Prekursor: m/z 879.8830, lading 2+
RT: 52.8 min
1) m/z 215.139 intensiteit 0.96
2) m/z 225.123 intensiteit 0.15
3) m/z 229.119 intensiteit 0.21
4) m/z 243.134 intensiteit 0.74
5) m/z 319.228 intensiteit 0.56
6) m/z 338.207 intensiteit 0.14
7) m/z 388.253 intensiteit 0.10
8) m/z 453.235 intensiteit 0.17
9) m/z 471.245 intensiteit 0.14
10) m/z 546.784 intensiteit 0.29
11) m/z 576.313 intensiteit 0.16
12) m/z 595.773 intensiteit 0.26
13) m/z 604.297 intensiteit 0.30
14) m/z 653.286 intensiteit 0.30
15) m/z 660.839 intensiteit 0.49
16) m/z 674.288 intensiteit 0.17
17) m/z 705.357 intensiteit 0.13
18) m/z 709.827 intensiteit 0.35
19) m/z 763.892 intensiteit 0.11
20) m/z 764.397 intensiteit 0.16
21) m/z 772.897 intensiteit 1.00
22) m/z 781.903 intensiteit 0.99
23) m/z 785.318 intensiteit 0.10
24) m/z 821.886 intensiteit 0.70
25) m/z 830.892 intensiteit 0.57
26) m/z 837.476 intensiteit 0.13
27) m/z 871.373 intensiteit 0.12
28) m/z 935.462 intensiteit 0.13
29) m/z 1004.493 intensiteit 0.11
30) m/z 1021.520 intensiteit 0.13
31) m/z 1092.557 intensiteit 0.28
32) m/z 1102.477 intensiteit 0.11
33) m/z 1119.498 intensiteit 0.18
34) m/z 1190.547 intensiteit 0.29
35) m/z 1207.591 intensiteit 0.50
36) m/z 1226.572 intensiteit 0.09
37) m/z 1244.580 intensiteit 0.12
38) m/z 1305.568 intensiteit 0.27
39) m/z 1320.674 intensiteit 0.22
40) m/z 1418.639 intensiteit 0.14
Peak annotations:
215.14	a2
225.12	b2-H2O
229.12	internal ID
243.13	b2
319.23	y3
338.21	b3-H2O
388.25	y4-H3PO4
453.24	b4-H2O
471.25	b4
576.31	y6-H3PO4
595.77	y11-H3PO4^2+
653.29	y12-H3PO4^2+
674.29	y6
705.36	y7-H3PO4
709.83	y13-H3PO4^2+
785.32	y7-H2O
830.89	precursor-H3PO4^2+
837.48	y8-H3PO4
871.37	precursor-NH3^2+
1119.50	y10-H3PO4
1190.55	y11-H3PO4
1305.57	y12-H3PO4
1418.64	y13-H3PO4
Likeliest peptide: EIIDAS(+79.97)DK(+4.03)EGMS(+79.97)PAK(+4.03) - firm, 99%
PTMs: phosphorylation on S6, a SILAC label on K8, phosphorylation on S12 and a SILAC label on K15
Chemical formula: C66H105[2H]8N17O32P2S
Theoretical neutral mass: 1757.7436 Da
Precursor error: +4.5 ppm
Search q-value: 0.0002
Source protein: Serine/threonine-protein kinase PRP4 homolog (PRP4K, Q13523)
Position in protein: 82-96
Neutral mass: 1757.751 Da
Stretches of unproven order: E1-I2, I3-D4, A5-E9, G10-S12, P13-K15

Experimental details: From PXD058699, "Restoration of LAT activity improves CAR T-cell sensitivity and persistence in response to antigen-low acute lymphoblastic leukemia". Derived from Homo sapiens. The sample: strain: Jurkat (CD22BBz CAR clone) co-incubated with NALM6; material: cells; time: 15 min co-incubation; extract: phosphopeptides (TiO2 and Fe-NTA enrichment); fraction: high pH fraction 6. Protein cleavage by trypsin. The mass spectrometer used was Q Exactive HF-X, with HCD as the fragmentation method.